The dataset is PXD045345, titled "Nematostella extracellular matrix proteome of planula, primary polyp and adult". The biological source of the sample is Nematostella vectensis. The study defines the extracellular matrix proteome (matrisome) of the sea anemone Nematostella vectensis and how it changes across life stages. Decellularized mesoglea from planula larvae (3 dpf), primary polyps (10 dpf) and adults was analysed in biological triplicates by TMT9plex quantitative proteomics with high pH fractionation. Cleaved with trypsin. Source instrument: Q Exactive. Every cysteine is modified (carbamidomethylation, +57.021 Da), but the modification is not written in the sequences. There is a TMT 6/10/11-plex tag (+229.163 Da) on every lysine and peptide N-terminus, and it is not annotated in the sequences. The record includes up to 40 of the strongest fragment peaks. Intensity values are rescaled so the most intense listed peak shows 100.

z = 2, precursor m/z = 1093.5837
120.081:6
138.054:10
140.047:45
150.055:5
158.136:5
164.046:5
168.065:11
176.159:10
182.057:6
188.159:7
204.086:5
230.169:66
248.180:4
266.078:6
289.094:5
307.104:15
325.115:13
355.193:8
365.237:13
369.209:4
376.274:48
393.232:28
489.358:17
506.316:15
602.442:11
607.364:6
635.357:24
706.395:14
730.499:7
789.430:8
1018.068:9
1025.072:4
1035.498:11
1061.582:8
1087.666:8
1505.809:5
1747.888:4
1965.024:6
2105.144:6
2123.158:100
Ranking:
* YLEAMM(ox)DTQQQLIK	0.50
* YLEAM(ox)MDTQQQLIK	0.45
The site of the modification is ambiguous.
From protein: Sorting nexin-2 (NEMVEDRAFT_v1g134716, A7SW17) | Location: 365-378 | Protein's organism: Nematostella vectensis
Explained peaks (best match):
* 376.274 = y1
* 489.358 = y2
* 602.442 = y3
* 730.499 = y4
* 1087.666 = y7
* 393.232 = b1
* 506.316 = b2
* 635.357 = b3
* 706.395 = b4
* 1035.498 = b7-CH4SO
* 365.237 = a1
* 607.364 = a3
* 1061.582 = parent-CH4SO 2+
* 230.169 = cleaved tag